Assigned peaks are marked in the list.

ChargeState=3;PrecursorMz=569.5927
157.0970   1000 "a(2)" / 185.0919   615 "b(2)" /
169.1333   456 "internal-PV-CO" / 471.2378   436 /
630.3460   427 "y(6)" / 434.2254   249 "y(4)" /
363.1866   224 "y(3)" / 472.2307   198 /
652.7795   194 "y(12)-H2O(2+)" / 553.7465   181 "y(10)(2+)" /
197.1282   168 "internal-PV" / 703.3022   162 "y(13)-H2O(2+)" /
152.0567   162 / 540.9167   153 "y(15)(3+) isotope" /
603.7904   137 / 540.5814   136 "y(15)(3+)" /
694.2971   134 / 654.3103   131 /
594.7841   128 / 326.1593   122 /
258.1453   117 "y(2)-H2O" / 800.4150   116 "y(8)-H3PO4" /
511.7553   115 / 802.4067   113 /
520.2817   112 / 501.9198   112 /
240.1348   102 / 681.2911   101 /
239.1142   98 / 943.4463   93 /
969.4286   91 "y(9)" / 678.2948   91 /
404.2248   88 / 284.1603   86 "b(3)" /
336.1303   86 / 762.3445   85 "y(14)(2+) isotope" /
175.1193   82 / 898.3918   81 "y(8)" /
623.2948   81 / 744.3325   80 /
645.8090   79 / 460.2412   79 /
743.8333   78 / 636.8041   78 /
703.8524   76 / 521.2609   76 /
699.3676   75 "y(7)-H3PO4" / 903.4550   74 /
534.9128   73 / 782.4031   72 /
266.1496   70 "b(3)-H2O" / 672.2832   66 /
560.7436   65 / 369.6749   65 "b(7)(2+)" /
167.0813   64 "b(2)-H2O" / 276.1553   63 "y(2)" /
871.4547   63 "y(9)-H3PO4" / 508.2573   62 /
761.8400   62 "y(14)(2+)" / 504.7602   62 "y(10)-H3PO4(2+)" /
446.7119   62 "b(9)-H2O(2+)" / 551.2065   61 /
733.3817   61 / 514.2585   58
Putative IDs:
1. SPVTSEHATS(ph)PVASEK (good, 90%)
2. SPVTSEHAT(ph)SPVASEK (speculative, 10%)
Same sequence; the site is what is uncertain.
Modifications: phosphorylation on S10 | Chemical formula: C68H112N19O30P | Theoretical neutral mass: 1705.7560 Da | Error: +0.2 ppm | Explained intensity: 57% | Bond coverage: 10 of 15 | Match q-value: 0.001 | Order taken from the database: T4-E6, T9-S10, P11-V12, E15-K16

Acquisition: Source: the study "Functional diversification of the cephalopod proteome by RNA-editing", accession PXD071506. The study's record names Homo sapiens and Doryteuthis pealeii. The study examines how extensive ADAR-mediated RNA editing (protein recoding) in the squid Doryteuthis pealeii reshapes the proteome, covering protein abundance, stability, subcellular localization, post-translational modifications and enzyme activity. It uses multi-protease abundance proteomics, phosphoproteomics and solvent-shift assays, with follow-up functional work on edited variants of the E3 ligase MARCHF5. The digesting enzyme was trypsin. The peptide ions were fragmented by HCD; the mass spectrometer was Orbitrap Exploris 480.